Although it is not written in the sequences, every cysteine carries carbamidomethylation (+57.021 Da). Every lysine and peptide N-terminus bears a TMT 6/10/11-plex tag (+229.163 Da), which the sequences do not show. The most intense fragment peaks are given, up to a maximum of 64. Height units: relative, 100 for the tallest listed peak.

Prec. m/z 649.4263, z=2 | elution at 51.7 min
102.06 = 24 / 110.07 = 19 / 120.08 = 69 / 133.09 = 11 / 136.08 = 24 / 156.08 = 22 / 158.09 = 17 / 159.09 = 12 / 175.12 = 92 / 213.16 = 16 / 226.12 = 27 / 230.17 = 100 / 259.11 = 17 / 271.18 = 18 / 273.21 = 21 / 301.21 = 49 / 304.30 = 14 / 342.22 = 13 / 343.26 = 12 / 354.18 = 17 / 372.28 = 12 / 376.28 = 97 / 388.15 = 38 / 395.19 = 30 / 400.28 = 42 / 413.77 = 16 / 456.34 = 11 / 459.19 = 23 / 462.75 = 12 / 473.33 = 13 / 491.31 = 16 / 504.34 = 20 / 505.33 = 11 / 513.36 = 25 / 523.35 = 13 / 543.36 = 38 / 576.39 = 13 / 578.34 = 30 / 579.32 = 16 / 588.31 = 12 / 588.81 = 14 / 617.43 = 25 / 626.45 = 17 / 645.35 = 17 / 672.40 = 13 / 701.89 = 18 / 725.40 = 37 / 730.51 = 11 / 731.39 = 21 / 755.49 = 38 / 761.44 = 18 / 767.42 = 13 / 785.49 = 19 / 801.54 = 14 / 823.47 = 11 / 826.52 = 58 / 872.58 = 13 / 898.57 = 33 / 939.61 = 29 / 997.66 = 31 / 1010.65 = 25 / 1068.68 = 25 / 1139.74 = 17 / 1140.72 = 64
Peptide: AVLLEALALR (confident)
Modified residues: only the fixed ones
Monoisotopic mass: 1296.8332 Da
Precursor error: +3.7 ppm
Matched intensity: 41%
Cleavages seen: 9 of 9
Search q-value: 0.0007
Protein match: COP9 signalosome subunit 7A (Cops7a, G3V8Z9)
Organism: Rattus norvegicus
Termini: one end was not made by the enzyme
Fragment matches:
102.06 Imm-E
158.09 y1-NH3
175.12 y1
230.17 tag ion
271.18 y2-NH3
273.21 a1
301.21 b1
342.22 y3-NH3
372.28 a2
400.28 b2
513.36 b3
543.36 y5
626.45 b4
672.40 y6
755.49 b5
785.49 y7
826.52 b6
898.57 y8
939.61 b7
1010.65 b8

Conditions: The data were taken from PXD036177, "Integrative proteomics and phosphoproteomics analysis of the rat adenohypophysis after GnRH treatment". Organism(s): Rattus norvegicus. The proteins were cleaved with trypsin. How were the spectra acquired? On Q Exactive HF, using HCD.